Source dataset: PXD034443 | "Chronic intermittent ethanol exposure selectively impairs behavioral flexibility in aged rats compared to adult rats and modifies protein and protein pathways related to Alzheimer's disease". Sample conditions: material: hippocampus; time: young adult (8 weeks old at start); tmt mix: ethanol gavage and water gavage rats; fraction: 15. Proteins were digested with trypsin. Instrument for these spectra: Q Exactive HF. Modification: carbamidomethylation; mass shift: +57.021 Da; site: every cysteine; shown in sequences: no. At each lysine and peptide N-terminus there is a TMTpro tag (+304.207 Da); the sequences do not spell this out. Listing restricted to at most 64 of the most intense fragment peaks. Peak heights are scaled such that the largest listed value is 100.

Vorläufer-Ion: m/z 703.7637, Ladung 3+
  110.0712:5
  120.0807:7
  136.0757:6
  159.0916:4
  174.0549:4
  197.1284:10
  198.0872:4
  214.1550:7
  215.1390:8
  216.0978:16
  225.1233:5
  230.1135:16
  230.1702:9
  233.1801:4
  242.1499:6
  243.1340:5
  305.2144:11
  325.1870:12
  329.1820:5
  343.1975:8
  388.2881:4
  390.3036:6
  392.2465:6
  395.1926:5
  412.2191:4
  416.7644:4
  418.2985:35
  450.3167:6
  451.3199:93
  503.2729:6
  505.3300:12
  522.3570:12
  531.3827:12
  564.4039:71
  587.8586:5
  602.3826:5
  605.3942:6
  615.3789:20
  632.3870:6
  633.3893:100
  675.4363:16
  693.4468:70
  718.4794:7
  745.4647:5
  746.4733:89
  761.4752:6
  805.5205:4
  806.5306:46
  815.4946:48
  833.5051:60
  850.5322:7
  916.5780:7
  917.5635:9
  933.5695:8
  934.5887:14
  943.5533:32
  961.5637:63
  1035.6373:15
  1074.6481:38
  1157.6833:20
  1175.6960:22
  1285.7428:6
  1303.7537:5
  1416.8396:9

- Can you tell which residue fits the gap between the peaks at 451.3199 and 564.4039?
  The residue mass of leucine or isoleucine (L/I) is 113.0841, which matches the gap of 113.0840.

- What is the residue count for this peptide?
  Peptide length = 13 residues.

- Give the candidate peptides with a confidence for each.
  - ISQLSQLTQLELK (0.99)

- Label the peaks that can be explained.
  197.1284 int. LT-H2O, 198.0872 int. SQ-H2O, 214.1550 int. QL-CO, 215.1390 int. LT, 216.0978 int. SQ, 225.1233 int. LE-H2O, 230.1135 int. TQ, 242.1499 int. QL, 243.1340 int. LE, 305.2144 intact tag, 325.1870 int. QLT-H2O, 329.1820 int. SQL, 343.1975 int. QLT, 390.3036 a1, 418.2985 b1, 451.3199 y1, 505.3300 b2, 564.4039 y2, 605.3942 a3, 615.3789 b3-H2O, 633.3893 b3, 675.4363 y3-H2O, 693.4468 y3, 718.4794 a4, 746.4733 b4, 806.5306 y4, 815.4946 b5-H2O, 833.5051 b5, 916.5780 y5-H2O, 917.5635 y5-NH3, 933.5695 a6, 934.5887 y5, 943.5533 b6-H2O, 961.5637 b6, 1035.6373 y6, 1074.6481 b7, 1157.6833 b8-H2O, 1175.6960 b8, 1285.7428 b9-H2O, 1303.7537 b9, 1416.8396 b10

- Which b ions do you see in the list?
  b1, b2, b3, b4, b5, b6, b7, b8, b9 and b10.

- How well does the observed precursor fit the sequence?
  The mass error is -0.4 ppm, as the calculated m/z is 703.7640.

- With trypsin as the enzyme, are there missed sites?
  It has none.

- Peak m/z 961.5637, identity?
  m/z: 961.5637 | Ion: b6 | Description: the first 6 residues (ISQLSQ), charge 1+